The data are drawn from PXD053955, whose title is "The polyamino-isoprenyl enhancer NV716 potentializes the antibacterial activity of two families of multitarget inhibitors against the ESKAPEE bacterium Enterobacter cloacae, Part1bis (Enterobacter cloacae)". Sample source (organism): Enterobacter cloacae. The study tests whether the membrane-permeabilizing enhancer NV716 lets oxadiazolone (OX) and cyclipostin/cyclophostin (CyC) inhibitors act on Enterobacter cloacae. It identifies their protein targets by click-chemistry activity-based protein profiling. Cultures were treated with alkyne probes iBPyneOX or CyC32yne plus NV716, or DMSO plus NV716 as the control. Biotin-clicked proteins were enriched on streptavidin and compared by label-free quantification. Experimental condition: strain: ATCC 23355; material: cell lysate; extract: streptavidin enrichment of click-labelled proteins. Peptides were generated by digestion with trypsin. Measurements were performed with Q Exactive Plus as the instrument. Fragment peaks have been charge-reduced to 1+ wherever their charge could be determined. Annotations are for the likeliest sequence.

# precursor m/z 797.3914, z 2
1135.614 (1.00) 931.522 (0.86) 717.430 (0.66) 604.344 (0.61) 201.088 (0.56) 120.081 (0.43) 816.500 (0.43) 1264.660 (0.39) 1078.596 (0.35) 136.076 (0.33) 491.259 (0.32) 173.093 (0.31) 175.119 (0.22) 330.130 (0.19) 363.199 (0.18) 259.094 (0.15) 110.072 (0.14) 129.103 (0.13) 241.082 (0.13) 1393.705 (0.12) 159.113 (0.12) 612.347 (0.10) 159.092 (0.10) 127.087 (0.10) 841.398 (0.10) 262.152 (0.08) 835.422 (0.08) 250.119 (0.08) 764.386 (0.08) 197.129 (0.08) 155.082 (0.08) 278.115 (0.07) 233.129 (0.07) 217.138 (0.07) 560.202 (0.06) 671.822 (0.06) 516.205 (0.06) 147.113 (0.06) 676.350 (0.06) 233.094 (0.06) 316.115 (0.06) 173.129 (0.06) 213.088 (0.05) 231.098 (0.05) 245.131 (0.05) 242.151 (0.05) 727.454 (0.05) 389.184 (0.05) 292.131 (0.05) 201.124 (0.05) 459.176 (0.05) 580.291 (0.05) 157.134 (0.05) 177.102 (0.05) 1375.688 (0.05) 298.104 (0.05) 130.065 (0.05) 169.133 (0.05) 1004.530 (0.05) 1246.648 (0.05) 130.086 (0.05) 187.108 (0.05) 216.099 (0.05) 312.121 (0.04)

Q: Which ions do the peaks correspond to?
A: 175.119 [y(1)], 262.152 [y(2)], 363.199 [y(3)], 491.259 [y(4)], 604.344 [y(5)], 717.430 [y(6)], 816.500 [y(7)], 931.522 [y(8)], 1078.596 [y(9)], 1135.614 [y(10)], 1264.660 [y(11)], 1393.705 [y(12)], 201.088 [b(2)], 330.130 [b(3)], 459.176 [b(4)], 1246.648 [y(11)-H2O], 1375.688 [y(12)-H2O], 312.121 [b(3)-H2O], 173.093 [a(2)], 231.098 [int. EE-CO], 241.082 [int. EE-H2O], 242.151 [int. LQ], 259.094 [int. EE], 298.104 [int. EEG-H2O], 316.115 [int. EEG], 120.081 [immonium F]

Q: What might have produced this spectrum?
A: AEEEGFDVILQTSR [almost certain, 99%]

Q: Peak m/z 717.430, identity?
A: The ion at m/z 717.430 is y(6), corresponding to the last 6 residues (ILQTSR), charge 1+.

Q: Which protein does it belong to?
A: LacI family DNA-binding transcriptional regulator (HWQ14_15365, A0A7H8UG98), residues 91 to 104.

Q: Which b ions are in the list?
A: b2, b3 and b4.